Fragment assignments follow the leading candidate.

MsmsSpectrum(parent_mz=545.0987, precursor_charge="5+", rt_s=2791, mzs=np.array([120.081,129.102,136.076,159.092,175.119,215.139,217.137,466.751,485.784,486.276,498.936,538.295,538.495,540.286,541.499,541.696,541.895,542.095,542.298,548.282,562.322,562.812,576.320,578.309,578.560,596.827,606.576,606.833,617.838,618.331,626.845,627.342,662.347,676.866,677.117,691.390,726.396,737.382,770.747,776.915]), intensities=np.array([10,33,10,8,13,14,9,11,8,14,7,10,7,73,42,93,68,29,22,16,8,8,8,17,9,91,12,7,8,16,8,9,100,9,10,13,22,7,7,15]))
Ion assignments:
y1	175.119
y4	548.282
y7^2+	466.751
y8^2+	540.286
y9^2+	596.827
y10^2+	662.347
y11^2+	726.396
y12^2+	776.915
y18^3+	770.747
b10-H2O^2+	576.320
b11-H2O^2+	626.845
b11-NH3^2+	627.342
b12-NH3^2+	691.390
precursor-H2O^5+	541.499
precursor-NH3^5+	541.696
imm(F)	120.081
imm(Y)	136.076
precursor-NH3^5+ iso1	541.895
precursor-NH3^5+ iso2	542.095
precursor-NH3^5+ iso3	542.298
Top hit: QGILHRLSTYTKMLFVREPFER (prob. 0.90)
Modified residues: none
Backbone bonds with an ion: 9 of 21
From protein: Carbohydrate sulfotransferase 8 (CHST8, Q9H2A9)
Residues: 242-263
Organism: Homo sapiens
Observed mass: 2720.457 Da
Order taken from the database: Q1-L4, H5-Y10, V16-E18, P19-E21

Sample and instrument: Sample from Homo sapiens. Protease: trypsin. The technique used to fragment the peptides was HCD.